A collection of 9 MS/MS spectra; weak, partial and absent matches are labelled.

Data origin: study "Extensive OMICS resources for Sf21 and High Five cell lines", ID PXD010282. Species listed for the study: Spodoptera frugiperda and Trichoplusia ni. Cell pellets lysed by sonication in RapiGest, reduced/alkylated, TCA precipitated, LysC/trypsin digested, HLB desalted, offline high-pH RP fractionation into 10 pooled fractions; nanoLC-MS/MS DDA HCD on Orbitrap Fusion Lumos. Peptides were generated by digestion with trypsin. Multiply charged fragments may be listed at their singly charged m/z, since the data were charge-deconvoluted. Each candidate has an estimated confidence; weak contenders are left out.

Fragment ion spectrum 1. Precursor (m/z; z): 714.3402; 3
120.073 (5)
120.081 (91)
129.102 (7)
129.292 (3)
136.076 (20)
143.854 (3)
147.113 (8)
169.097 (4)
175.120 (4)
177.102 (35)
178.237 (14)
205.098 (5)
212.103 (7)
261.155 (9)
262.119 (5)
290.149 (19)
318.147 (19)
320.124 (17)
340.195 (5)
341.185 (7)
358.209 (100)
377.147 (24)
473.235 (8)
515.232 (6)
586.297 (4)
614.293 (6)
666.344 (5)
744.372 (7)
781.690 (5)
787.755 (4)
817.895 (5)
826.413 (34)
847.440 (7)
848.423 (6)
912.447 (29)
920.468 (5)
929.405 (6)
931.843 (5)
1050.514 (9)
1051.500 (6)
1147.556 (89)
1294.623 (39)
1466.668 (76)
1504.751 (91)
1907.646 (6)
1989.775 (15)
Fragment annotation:
y1 +K	147.11
y2 +N	261.16
y3 +P	358.21
y4 +D	473.24
y13	1504.75
y14^2 +F	826.41
y16^2 +GD	912.45
b3 +[+42.0106]-AGF	318.15
y1-H2O	129.10
y3-H2O	340.20
y3-NH3	341.19
y13-NH3^2	744.37
y14-NH3^2	817.90
a3	290.15
int. GF-CO	177.10
int. GF	205.10
int. PN	212.10
int. GFG	262.12
int. FGD	320.12
int. GFGD	377.15
F immonium	120.08
Y immonium	136.08
Best candidate: [+42.0106]-AGFGDFPGYNRPYALDPNK (highly likely)
Bonds covered: 7 of 18 | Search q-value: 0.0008 | Observed mass: 2139.999 Da

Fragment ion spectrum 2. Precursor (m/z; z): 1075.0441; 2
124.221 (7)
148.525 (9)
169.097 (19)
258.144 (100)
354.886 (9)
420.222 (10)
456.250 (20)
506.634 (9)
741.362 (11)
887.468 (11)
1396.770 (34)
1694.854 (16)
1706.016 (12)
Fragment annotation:
y3 +PAA	258.14
y5 +PT	456.25
y18	1694.85
int. AP	169.10
Best candidate: IPPFSLESKPDDGAPAAPTPAA (about even)
Observed mass: 2148.074 Da

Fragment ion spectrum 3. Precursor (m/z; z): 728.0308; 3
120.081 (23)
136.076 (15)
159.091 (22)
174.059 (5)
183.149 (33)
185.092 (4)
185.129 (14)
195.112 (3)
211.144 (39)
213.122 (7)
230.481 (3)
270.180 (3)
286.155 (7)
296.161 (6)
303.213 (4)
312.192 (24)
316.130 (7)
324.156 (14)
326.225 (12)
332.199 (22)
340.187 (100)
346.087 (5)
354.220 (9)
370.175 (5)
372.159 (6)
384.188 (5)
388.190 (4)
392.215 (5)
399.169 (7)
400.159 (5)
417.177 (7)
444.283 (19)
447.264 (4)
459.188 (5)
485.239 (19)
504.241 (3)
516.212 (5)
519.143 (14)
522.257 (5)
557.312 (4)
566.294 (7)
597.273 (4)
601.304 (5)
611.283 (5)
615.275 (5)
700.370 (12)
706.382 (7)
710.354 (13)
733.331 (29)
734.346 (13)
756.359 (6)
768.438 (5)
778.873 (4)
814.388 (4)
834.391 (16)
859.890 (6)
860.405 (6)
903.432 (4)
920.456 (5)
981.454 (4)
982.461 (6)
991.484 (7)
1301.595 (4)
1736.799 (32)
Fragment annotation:
y4	392.22
y7 +PDE	733.33
y8 +T	834.39
y9 +F	981.45
y16	1736.80
b2 +LA	185.13
b3 +F	332.20
b7	768.44
y16-H2O^2	859.89
y16-NH3^2	860.41
int. PPE	324.16
int. PPEPT	522.26
F immonium	120.08
Y immonium	136.08
y9 isotope	982.46
Best candidate: LAFLPPEPTYAFTPDETGSK at M+1 (highly likely)
Bonds covered: 8 of 19 | Observed mass: 2181.071 Da (M+1 peak)

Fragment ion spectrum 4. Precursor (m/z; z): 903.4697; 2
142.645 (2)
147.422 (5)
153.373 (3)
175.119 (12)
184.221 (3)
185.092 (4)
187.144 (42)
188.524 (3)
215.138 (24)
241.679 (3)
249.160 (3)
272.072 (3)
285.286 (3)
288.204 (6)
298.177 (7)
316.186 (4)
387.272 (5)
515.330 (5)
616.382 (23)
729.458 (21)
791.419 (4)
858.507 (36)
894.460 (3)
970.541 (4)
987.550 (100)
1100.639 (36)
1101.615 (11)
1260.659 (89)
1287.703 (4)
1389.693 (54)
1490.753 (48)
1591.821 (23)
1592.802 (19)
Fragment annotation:
y1 +R	175.12
y2 +L	288.20
y3 +V	387.27
y4 +Q	515.33
y5 +T	616.38
y6 +I	729.46
y7 +E	858.51
y8 +E	987.55
y9 +I	1100.64
y10 +C[+57.0215]	1260.66
y11 +E	1389.69
y12 +T	1490.75
y13 +T	1591.82
b2 +TL	215.14
b3 +T	316.19
b3-H2O	298.18
a2	187.14
p-H2O^2	894.46
Best candidate: TLTTEC[+57.0215]IEEITQVLR (almost certain)
Bonds covered: 13 of 14 | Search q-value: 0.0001 | Observed mass: 1804.925 Da

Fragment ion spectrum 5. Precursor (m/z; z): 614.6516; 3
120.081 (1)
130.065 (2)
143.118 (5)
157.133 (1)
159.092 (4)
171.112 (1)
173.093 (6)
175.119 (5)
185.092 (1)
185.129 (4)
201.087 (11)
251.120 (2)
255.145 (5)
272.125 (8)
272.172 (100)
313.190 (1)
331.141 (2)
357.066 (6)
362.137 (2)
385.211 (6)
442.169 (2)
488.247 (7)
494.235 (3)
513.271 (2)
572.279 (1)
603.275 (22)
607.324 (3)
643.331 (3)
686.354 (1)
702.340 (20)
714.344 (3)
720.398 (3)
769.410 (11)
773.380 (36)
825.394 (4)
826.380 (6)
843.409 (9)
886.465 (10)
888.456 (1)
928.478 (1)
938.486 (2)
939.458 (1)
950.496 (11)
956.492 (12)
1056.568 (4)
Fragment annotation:
y1 +R	175.12
y2 +P	272.17
y4 +TD	488.25
y5 +D	603.28
y6 +V	702.34
y7 +A	773.38
y8 +I	886.47
y10 +GL	1056.57
b2 +AE	201.09
b3 +A	272.13
b4 +L	385.21
b5 +Q	513.27
b8 +SWG	843.41
b9 +L	956.49
y2-NH3	255.15
b8-H2O	825.39
b8-NH3	826.38
b9-H2O	938.49
b9-NH3	939.46
a2	173.09
int. GL-CO	143.12
int. AL-CO	157.13
int. GL	171.11
int. AL	185.13
int. ALQ	313.19
int. SWG	331.14
W immonium	159.09
Best candidate: AEALQSWGLIAVDTDPR (almost certain)
Bonds covered: 13 of 16 | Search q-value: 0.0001 | Observed mass: 1840.933 Da

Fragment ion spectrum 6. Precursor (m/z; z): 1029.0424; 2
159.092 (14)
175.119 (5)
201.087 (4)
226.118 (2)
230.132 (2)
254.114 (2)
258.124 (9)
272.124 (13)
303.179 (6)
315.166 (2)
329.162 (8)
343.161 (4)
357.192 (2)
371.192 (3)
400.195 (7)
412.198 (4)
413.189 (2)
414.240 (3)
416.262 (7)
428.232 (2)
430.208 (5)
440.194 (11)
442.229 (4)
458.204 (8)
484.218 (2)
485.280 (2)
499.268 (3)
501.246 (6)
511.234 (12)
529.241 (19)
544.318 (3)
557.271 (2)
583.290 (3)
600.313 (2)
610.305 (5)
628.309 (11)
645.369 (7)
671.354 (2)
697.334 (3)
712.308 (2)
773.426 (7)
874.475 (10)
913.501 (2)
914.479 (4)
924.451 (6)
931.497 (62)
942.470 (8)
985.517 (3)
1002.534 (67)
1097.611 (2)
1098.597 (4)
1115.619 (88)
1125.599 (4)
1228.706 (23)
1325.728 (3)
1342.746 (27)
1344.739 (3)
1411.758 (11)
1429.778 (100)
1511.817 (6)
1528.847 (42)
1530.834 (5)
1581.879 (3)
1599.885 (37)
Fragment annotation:
y1 +R	175.12
y2 +Q	303.18
y3 +I	416.26
y4 +Q	544.32
y5 +T	645.37
y6 +Q	773.43
y7 +T	874.48
y8 +G	931.50
y9 +A	1002.53
y10 +L	1115.62
y11 +I	1228.71
y12 +N	1342.75
y13 +S	1429.78
y14 +V	1528.85
y15 +A	1599.89
b2 +EA	201.09
b3 +A	272.12
b4 +W	458.20
b5 +A	529.24
b6 +V	628.31
b9 +SNI	942.47
y8-NH3	914.48
y10-H2O	1097.61
y10-NH3	1098.60
y12-NH3	1325.73
y13-H2O	1411.76
y14-NH3	1511.82
y15-H2O	1581.88
b3-H2O	254.11
b4-H2O	440.19
b5-H2O	511.23
b6-H2O	610.31
b7-H2O	697.33
b9-H2O	924.45
a4	430.21
a5	501.25
a6	600.31
int. AW	258.12
int. SNI	315.17
int. AAW	329.16
int. WAV	357.19
int. AWAV	428.23
W immonium	159.09
Best candidate: EAAWAVSNILAGTQTQIQR (almost certain)
Bonds covered: 17 of 18 | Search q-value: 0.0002 | Observed mass: 2056.070 Da

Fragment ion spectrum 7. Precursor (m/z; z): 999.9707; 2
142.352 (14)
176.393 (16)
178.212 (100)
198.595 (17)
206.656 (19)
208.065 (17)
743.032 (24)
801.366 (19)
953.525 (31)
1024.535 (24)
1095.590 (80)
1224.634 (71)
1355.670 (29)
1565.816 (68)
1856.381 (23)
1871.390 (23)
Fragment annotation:
y9	953.53
y10 +A	1024.54
y11 +A	1095.59
y12 +E	1224.63
y13 +M	1355.67
y15 +PL	1565.82
Best candidate: GDC[+57.0215]TPLMEAASAGHVDIVR (highly likely)
Bonds covered: 6 of 18 | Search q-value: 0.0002 | Observed mass: 1997.927 Da

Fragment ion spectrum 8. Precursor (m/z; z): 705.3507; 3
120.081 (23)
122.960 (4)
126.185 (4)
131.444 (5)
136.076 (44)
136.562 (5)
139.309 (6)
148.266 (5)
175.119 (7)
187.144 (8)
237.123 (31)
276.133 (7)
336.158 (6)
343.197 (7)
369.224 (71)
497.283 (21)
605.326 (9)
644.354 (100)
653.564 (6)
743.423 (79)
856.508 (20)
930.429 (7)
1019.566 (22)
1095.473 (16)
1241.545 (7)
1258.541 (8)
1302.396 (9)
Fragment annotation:
y1 +R	175.12
y3 +PP	369.22
y4 +Q	497.28
y5 +F	644.35
y6 +V	743.42
y7 +L	856.51
y8 +Y	1019.57
b3 +TYA	336.16
b6 +GLV	605.33
b11	1095.47
b12 +Y	1258.54
a2	237.12
int. FQ	276.13
F immonium	120.08
Y immonium	136.08
Best candidate: TYAGLVGC[+57.0215]SGEYLVFQPPR (almost certain)
Bonds covered: 9 of 18 | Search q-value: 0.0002 | Observed mass: 2113.030 Da

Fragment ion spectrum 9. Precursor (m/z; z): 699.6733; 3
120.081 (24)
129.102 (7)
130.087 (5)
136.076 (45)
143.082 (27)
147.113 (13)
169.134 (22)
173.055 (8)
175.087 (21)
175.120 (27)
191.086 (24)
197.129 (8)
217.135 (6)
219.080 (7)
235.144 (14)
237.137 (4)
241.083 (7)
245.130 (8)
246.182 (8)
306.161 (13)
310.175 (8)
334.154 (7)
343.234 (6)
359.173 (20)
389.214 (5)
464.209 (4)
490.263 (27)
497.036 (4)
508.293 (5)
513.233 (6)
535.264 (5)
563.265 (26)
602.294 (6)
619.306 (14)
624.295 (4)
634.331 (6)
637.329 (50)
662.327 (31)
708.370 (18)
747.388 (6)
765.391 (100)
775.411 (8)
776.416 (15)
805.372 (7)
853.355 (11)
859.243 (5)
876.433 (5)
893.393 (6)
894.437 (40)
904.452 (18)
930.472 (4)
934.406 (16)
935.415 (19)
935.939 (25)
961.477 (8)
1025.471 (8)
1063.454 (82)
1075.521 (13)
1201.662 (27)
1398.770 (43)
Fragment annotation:
y1 +R	175.12
y3 +VD	389.21
y4 +T	490.26
y5 +F	637.33
y6 +A	708.37
y7 +G	765.39
y8 +E	894.44
b4	563.27
b5 +V	662.33
b6 +L	775.41
b7 +E	904.45
b8 +G	961.48
b9 +N	1075.52
b10^2 +Q	602.29
y7-H2O	747.39
y8-H2O	876.43
b2-H2O	245.13
a2	235.14
a4	535.26
a5	634.33
int. HV	237.14
F immonium	120.08
Y immonium	136.08
Best candidate: VYYHVLEGNQEGAFTVDR (almost certain)
Bonds covered: 13 of 17 | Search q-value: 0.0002 | Observed mass: 2095.998 Da